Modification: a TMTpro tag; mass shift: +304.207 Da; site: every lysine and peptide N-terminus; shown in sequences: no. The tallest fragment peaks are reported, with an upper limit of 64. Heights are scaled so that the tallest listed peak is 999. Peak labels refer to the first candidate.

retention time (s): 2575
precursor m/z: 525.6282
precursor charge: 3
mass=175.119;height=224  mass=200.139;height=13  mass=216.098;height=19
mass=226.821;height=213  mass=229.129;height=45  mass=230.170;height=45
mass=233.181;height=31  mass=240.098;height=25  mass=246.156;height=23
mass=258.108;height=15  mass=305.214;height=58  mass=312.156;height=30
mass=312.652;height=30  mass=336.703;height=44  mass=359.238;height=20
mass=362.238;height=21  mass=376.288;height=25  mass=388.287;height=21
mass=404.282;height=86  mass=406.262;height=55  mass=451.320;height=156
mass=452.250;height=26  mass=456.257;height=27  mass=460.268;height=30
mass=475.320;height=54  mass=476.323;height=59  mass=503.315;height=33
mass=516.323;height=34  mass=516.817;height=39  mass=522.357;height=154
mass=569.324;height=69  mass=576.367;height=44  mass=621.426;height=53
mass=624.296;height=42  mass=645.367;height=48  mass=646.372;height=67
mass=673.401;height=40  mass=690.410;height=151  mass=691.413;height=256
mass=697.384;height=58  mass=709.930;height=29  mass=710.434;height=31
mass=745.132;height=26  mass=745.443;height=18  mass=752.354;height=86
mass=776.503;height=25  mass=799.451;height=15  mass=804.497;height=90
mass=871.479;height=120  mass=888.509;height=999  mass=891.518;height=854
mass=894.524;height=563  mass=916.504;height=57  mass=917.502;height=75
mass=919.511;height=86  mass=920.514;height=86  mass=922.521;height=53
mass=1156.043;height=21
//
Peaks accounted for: whole tag (305.214), y(1) (451.320), b(1) (452.250), y(2) (522.357), b(3) (624.296), y(4) (710.434), b(4) (752.354)
What it could be:
- M[Oxidation]GDQLSTAK (0.90)
Modified residues: oxidation on M1; Matched intensity: 10%; Bonds covered: 6 of 8; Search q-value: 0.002; Neutral mass: 1573.863 Da
Apparently also in the isolation window: VATNLAR [z=2] - y(1) (175.119), y(2) (246.156), y(3) (359.238), b(2) (475.320), b(3) (576.367), y(6) (645.367), b(4) (690.410)

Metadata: The digest was prepared with trypsin. Source instrument: Orbitrap Fusion Lumos.